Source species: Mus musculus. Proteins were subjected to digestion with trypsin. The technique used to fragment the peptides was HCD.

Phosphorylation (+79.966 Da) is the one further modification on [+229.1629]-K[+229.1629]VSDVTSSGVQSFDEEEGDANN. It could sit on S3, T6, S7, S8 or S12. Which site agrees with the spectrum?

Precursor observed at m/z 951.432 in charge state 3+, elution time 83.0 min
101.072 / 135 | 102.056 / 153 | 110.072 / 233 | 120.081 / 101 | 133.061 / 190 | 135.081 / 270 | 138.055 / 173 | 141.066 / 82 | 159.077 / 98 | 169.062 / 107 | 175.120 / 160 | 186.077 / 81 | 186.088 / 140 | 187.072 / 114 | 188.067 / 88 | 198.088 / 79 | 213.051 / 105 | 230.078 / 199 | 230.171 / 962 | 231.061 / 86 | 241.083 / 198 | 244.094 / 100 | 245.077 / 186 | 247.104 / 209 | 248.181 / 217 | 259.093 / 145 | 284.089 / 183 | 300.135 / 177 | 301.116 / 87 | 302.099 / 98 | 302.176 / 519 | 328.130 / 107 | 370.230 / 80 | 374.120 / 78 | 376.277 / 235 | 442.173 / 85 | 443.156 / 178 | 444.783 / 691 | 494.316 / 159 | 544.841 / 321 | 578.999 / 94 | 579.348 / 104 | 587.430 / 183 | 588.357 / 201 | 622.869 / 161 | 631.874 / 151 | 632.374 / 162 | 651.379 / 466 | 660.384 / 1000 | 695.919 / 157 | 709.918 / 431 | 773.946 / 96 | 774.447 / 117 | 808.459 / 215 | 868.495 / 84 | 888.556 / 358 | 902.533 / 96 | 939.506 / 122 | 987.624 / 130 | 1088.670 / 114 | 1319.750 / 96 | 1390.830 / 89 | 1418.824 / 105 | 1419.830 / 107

Supporting ion data: b8++ at 631.874, b9++ at 660.384 and b10++ at 709.918. Fit: S12, not S8. On the basis of b7++ at 588.357, b9++ at 660.384 and b10++ at 709.918, the site that fits is S12, not S7. The site that agrees with b6++ at 544.841, b9++ at 660.384 and b10++ at 709.918 is S12 and not T6. S12 is the site: [+229.1629]-K[+229.1629]VSDVTSSGVQS[+79.9663]FDEEEGDANN.

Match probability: 99%
Annotation: y1 at 133.06; y2 at 247.10; b1 at 587.43; b4 at 888.56; b4++ at 444.78; b5 at 987.62; b5++ at 494.32; b6 at 1088.67; b6++ at 544.84; b7++ at 588.36; b8++ at 631.87; b9 at 1319.75; b9++ at 660.38; b10 at 1418.82; b10++ at 709.92; b11++ at 773.95; y2-NH3 at 230.08; y3-NH3 at 301.12; b7-H2O++ at 579.35; b8-H2O++ at 622.87; b9-H2O++ at 651.38; b12-H3PO4++ at 808.46; b14-H3PO4++ at 939.51; a10 at 1390.83; internal EG-CO at 159.08; internal EG-H2O at 169.06; internal AN at 186.09; internal EG at 187.07; internal EE-H2O at 241.08; internal GDA at 244.09; internal DE at 245.08; internal EE at 259.09; internal EGD-H2O at 284.09; internal EGD at 302.10; internal DEE at 374.12; immonium Q at 101.07; immonium E at 102.06; immonium F at 120.08; whole tag at 230.17; b8++ isotope at 632.37; b11++ isotope at 774.45; b10 isotope at 1419.83